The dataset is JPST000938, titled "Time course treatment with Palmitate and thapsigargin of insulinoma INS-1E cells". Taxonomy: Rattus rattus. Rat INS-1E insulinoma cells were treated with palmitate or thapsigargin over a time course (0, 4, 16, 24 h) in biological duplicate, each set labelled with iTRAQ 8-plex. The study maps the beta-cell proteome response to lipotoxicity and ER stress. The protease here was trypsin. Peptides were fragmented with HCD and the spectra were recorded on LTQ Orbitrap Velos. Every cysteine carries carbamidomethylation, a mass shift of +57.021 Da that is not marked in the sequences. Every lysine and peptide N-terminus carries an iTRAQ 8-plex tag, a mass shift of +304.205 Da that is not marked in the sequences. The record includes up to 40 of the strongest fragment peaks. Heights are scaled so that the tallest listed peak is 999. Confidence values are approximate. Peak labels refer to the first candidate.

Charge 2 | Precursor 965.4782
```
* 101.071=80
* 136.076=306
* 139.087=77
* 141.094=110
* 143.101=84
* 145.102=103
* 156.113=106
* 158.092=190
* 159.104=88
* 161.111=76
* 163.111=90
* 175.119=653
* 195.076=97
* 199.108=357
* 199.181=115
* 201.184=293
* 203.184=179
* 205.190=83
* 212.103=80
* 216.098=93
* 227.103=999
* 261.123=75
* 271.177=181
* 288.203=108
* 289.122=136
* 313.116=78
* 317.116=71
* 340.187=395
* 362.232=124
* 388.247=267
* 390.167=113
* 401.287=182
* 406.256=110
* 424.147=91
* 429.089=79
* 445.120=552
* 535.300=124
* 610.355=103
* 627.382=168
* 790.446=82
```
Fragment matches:
ion	m/z
y1 +R	175.12
y2 +L	288.20
y3 +I	401.29
y5 +PE	627.38
y6 +Y	790.45
b1 +T	406.26
b2 +E	535.30
y1-NH3	158.09
y2-NH3	271.18
y5-NH3	610.36
internal PEI	340.19
internal YPE	390.17
imm(Q)	101.07
imm(Y)	136.08
Ranked matches: {"TEM[Oxidation]QDNTYPEILR": "99%"}
PTMs: oxidation on M3
Chemical formula: C75[13C]7H132N21[15N]O29S
Error: -2.0 ppm
Explained intensity: 38%
Neutral mass: 1928.942 Da
Order taken from the database: M3-T7, P9-E10